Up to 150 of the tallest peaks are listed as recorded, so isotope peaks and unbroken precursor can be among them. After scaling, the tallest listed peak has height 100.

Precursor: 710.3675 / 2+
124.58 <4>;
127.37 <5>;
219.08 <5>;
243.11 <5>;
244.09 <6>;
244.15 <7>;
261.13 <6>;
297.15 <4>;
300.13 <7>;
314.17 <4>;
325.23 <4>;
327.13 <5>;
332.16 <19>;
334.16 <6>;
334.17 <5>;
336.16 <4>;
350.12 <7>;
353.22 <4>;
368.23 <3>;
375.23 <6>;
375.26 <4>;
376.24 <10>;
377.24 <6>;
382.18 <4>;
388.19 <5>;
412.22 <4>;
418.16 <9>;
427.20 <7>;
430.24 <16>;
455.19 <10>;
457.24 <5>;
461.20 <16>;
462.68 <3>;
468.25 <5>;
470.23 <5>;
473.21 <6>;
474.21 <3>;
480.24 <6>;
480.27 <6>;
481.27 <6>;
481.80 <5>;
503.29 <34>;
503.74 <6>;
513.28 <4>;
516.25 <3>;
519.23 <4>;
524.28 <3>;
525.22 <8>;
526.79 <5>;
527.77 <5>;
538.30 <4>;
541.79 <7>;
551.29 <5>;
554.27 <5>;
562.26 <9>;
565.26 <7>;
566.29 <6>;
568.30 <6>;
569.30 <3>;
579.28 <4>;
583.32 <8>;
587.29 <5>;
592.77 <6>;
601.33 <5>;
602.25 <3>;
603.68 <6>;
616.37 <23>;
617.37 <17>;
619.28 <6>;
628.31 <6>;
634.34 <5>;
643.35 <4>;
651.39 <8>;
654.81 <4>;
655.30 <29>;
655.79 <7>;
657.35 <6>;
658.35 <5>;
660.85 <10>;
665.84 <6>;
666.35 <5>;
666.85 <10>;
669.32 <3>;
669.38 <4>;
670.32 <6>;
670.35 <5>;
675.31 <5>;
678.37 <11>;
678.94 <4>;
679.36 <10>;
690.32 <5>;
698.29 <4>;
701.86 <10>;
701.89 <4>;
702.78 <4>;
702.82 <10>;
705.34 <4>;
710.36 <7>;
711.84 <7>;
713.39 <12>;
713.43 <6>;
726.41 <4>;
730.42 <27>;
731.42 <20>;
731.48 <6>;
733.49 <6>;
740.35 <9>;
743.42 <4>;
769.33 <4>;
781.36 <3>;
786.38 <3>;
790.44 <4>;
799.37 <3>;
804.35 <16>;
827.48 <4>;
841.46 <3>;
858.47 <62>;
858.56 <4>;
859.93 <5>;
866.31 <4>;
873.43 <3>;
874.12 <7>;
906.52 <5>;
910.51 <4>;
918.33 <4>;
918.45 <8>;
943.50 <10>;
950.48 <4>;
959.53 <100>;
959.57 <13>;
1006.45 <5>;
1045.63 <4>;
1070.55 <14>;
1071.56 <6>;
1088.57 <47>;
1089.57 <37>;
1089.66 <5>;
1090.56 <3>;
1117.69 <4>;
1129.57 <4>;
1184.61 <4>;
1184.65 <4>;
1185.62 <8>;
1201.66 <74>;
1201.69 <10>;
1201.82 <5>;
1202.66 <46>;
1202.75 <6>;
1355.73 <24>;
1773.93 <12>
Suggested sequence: AM(ox)LETQNIQTVR (0.99)
PTMs: oxidation on M2 | Molecular formula: C58H102N18O21S | Mass error: +1.2 ppm | Intensity explained: 46% | Cleavages seen: 8 of 11 | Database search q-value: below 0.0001 | Source protein: Secreted protein (LOC123726114, A0ABM3CPU3) | Residues: 61-72
Ions assigned: 219.08: b2 | 261.13: internal M(ox)L | 332.16: b3 | 375.23: y3 | 457.24: internal TQNI | 461.20: b4 | 480.27: y8++ | 503.29: y4 | 562.26: b5 | 601.33: y10++ | 616.37: y5 | 617.37: y5 iso1 | 665.84: y11-H2O++ | 690.32: b6 | 701.86: precursor-NH3++ | 713.39: y6-NH3 | 730.42: y6 | 804.35: b7 | 841.46: y7-NH3 | 858.47: y7 | 959.53: y8 | 1070.55: y9-H2O | 1071.56: y9-H2O iso1 | 1088.57: y9 | 1089.57: y9 iso1 | 1184.61: y10-NH3 | 1201.66: y10 | 1202.66: y10 iso1

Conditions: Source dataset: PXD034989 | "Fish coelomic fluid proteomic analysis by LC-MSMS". For digestion, trypsin was used. The instrument was timsTOF Pro.